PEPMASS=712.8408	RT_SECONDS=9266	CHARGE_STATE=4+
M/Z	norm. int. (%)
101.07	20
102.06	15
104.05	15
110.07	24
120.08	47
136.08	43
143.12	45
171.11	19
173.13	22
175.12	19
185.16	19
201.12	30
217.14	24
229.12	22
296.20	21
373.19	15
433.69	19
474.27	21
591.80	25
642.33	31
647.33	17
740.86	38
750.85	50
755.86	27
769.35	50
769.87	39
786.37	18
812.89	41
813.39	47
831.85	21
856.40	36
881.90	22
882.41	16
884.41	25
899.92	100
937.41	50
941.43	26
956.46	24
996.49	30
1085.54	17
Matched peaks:
102.06: immonium E
104.05: immonium M
136.08: immonium Y
175.12: y1
474.27: y4
740.86: y13 2+
812.89: y15 2+
813.39: y15 2+ M+1
856.40: y16 2+
899.92: y17 2+
937.41: b8
956.46: y18 2+
Candidate peptides:
1. YM(ox)MIVDPAISSSGPAGSYRPYDEGLR [toss-up]
2. YMM(ox)IVDPAISSSGPAGSYRPYDEGLR [toss-up]
The peaks do not settle the modification site.
Organism: Homo sapiens

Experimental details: This sample is of Homo sapiens origin. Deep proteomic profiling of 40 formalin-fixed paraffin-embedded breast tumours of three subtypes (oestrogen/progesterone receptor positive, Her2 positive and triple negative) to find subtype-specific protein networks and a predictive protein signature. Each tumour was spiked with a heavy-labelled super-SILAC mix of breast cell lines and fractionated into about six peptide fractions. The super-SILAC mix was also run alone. Sample details: material: breast tumour tissue (FFPE) spiked with super-SILAC mix. Protease for the digest: trypsin. The method of fragmentation was HCD.